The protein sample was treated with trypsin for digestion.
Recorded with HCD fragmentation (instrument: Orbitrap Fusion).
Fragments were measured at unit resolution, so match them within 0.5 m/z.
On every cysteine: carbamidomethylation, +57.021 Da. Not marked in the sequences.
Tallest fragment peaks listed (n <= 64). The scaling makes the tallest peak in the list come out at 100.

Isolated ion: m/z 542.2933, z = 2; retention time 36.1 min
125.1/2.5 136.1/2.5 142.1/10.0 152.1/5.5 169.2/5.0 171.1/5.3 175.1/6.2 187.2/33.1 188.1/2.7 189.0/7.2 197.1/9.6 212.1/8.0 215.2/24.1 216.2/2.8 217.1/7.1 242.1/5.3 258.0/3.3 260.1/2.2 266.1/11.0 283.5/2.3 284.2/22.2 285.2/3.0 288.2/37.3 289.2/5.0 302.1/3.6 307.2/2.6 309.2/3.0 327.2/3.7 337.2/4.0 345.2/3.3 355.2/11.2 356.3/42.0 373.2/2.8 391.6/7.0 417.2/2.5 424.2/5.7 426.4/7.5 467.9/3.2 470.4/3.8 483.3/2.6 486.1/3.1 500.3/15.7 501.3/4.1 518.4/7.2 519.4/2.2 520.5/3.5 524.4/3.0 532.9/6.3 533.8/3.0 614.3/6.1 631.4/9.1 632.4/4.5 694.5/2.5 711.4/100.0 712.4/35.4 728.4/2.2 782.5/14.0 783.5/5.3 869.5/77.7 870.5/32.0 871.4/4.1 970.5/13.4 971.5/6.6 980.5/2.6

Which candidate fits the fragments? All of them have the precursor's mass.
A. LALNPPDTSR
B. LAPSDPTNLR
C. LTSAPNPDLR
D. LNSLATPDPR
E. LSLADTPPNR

Selected: C, LTSAPNPDLR. Looking at matched b and y ions, we get 4 for A, 4 for B, 16 for C, 3 for D and 6 for E.

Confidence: firm
Fragment assignments:
175.1  y1
288.2  y2
500.3  y4
614.3  y5
711.4  y6
356.3  y6 2+
782.5  y7
869.5  y8
970.5  y9
215.2  b2
302.1  b3
373.2  b4
470.4  b5
483.3  y4-NH3
694.5  y6-NH3
197.1  b2-H2O
284.2  b3-H2O
355.2  b4-H2O
187.2  a2
345.2  a4
501.3  y4 isotope
712.4  y6 isotope
783.5  y7 isotope
870.5  y8 isotope
971.5  y9 isotope